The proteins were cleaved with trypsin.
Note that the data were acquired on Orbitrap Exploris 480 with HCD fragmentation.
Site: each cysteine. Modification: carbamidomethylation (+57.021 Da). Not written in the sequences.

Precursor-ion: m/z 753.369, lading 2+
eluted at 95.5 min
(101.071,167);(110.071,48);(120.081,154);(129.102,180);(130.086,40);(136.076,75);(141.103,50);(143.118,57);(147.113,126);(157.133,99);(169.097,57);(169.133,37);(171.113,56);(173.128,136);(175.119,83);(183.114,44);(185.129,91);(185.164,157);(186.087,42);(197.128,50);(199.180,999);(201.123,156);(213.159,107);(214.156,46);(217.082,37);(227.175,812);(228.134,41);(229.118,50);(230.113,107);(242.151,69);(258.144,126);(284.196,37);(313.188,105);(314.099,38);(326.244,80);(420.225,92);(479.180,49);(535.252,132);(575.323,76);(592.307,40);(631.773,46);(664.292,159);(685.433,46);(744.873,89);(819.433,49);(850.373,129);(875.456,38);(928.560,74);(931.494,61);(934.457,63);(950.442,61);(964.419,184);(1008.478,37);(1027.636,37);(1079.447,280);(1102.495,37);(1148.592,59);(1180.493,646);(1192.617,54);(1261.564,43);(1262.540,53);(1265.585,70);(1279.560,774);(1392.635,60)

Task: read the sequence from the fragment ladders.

A precursor at m/z 753.369 with charge 2+ means a neutral mass of 1504.723 Da.

Series: y; read from: C-terminus; start: water plus a proton (19.018):
y1 147.113: +128.095 = K
y3 420.225: +273.112 = possibly C(+57.02) + L/I, or S + W
y4 535.252: +115.027 = D
y5 664.292: +129.040 = E
y6 850.373: +186.081 = W
y7 964.419: +114.046 = N
y8 1079.447: +115.028 = D
y9 1180.493: +101.046 = T
y10 1279.560: +99.067 = V
y11 1392.635: +113.075 = L/I
Remaining mass between the last y ion and MH+: 113.10 = L/I

b-ion series, N-terminus onward, starting at 1.007 (a proton):
b2 227.175: +226.168 = tentatively L/I + L/I
b3 326.244: +99.069 = V

Reading, N- to C-terminus: LLVTDNWED{273.112}K (unresolved stretches are given as masses). Any L could be I.

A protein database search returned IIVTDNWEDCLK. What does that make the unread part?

C[Carbamidomethyl]L weighs 273.115, for the gap of 273.112.
Whole peptide: calculated 1504.723 Da, measured 1504.723.

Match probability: 0.99
Matched peaks:
129.102,y1-H2O+
130.086,y1-NH3+
147.113,y1+
173.128,int(VT-CO)
183.114,int(VT-H2O)
185.164,int(IV-CO)
199.180,a2+
201.123,int(VT)
213.159,int(IV)
217.082,int(TD)
227.175,b2+
326.244,b3+
420.225,y3+
535.252,y4+
631.773,y10-NH3++
664.292,y5+
850.373,y6+
964.419,y7+
1079.447,y8+
1180.493,y9+
1261.564,y10-H2O+
1262.540,y10-NH3+
1279.560,y10+
1392.635,y11+